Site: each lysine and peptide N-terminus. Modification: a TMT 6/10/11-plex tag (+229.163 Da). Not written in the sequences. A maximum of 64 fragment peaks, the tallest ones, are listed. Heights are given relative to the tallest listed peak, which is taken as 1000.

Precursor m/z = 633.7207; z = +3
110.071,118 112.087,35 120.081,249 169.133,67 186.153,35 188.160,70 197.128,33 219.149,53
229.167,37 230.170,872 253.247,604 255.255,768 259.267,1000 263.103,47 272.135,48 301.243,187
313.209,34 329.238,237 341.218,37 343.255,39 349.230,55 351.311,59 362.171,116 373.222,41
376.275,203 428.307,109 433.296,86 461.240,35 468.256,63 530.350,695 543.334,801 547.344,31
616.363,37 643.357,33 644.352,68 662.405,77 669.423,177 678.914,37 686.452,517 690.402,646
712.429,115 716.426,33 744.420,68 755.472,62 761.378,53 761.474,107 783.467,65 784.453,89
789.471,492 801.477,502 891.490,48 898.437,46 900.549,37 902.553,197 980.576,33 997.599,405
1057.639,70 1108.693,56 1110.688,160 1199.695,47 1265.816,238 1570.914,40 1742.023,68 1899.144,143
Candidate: VVDFVIPVN[Deamidated]RPGK (confidence 99%)
Calculated mass: 1898.1395 Da | Share of listed intensity explained: 65% | Cleavages seen: 12 of 12 | Neutral mass: 1898.140 Da | Residues whose order the peaks leave open: none
Fragment matches: 112.087: R-NH3 immonium, 120.081: F immonium, 169.133: int. PV-CO, 197.128: int. PV, 230.170: whole tag, 263.103: int. DF, 272.135: int. N[Deamidated]R, 301.243: a1, 329.238: b1, 362.171: int. VDF, 376.275: y1, 428.307: b2, 433.296: y2, 461.240: int. VDFV, 468.256: int. PVN[Deamidated]R, 530.350: y3, 543.334: b3, 662.405: a4, 669.423: y4-NH3, 678.914: y10^2, 686.452: y4, 690.402: b4, 761.474: a5, 784.453: y5-NH3, 789.471: b5, 801.477: y5, 900.549: y6, 902.553: b6, 980.576: y7-NH3, 997.599: y7, 1110.688: y8, 1570.914: y12, 1899.144: precursor

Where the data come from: The specimen is from Lathyrus oleraceus subsp. oleraceus. Conditions of this sample: material: seed protein isolate. Enzyme: trypsin. Source instrument: Q Exactive.